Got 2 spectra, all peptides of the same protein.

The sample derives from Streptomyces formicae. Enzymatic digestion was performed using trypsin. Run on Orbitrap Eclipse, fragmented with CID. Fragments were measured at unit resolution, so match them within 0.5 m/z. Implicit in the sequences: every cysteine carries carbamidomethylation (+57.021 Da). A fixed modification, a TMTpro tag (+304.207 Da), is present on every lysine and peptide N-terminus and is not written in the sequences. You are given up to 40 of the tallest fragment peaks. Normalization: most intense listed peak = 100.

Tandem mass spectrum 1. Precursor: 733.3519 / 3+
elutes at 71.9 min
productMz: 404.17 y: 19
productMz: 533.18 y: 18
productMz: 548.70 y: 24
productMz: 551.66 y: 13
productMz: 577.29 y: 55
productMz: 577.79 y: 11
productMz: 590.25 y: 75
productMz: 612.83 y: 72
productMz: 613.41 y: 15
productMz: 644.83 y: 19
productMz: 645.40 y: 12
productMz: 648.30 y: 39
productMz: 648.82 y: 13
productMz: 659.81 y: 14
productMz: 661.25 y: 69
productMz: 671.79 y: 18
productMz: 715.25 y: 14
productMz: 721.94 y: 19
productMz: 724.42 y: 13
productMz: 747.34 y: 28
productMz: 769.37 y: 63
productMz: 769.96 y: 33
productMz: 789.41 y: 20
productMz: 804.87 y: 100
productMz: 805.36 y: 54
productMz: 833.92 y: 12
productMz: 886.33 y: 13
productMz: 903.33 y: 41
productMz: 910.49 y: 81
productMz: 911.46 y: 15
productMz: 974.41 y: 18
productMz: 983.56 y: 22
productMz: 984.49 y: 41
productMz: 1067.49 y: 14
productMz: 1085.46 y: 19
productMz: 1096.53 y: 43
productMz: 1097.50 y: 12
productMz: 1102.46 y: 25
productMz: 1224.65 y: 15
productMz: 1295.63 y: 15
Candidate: IDDVYWGAANQAGEDNR, 99%
Assignments: 404.17 -> y(3), 533.18 -> y(4), 590.25 -> y(5), 661.25 -> y(6), 789.41 -> y(7), 903.33 -> y(8), 974.41 -> y(9), 1102.46 -> y(11), 551.66 -> y(11)++, 644.83 -> y(12)++, 747.34 -> b(4), 910.49 -> b(5), 1096.53 -> b(6), 577.29 -> b(7)++, 1224.65 -> b(8), 612.83 -> b(8)++, 1295.63 -> b(9), 648.82 -> b(9)++, 769.37 -> b(11)++, 804.87 -> b(12)++, 886.33 -> y(8)-NH3, 1085.46 -> y(11)-NH3, 911.46 -> b(5) M+1, 1097.50 -> b(6) M+1

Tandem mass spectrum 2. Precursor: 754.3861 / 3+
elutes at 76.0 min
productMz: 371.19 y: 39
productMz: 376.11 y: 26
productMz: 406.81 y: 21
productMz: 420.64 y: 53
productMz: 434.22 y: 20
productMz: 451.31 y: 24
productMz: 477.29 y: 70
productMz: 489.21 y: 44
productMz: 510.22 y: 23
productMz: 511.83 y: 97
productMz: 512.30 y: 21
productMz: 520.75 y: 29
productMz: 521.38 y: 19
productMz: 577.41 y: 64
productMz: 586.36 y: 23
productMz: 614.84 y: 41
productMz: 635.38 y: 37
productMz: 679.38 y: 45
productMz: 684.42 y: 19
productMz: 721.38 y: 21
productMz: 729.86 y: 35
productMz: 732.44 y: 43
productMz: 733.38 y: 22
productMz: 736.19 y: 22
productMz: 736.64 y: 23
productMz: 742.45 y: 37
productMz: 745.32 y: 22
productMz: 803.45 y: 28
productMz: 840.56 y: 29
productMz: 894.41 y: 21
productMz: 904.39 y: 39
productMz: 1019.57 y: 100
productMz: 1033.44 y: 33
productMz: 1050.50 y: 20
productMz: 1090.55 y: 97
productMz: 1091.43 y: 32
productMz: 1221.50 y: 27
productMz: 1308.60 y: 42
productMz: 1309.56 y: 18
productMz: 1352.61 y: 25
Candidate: ELHGVLSMGETAEEVAER, 99%
Assignments: 732.44 -> y(6), 803.45 -> y(7), 904.39 -> y(8), 1033.44 -> y(9), 1090.55 -> y(10), 1221.50 -> y(11), 1308.60 -> y(12), 434.22 -> b(1), 684.42 -> b(3), 371.19 -> b(4)++, 840.56 -> b(5), 420.64 -> b(5)++, 477.29 -> b(6)++, 520.75 -> b(7)++, 614.84 -> b(9)++, 679.38 -> b(10)++, 729.86 -> b(11)++, 894.41 -> b(14)++, 586.36 -> y(5)-NH3 or b(8)++, 733.38 -> y(6) M+1, 1091.43 -> y(10) M+1, 1309.56 -> y(12) M+1

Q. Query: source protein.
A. acetyl-CoA C-acyltransferase (KY5_7306, A0A291QLH1).

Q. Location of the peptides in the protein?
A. IDDVYWGAANQAGEDNR (49-65), ELHGVLSMGETAEEVAER (156-173).

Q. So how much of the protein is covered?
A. 35 of its 395 residues (9%).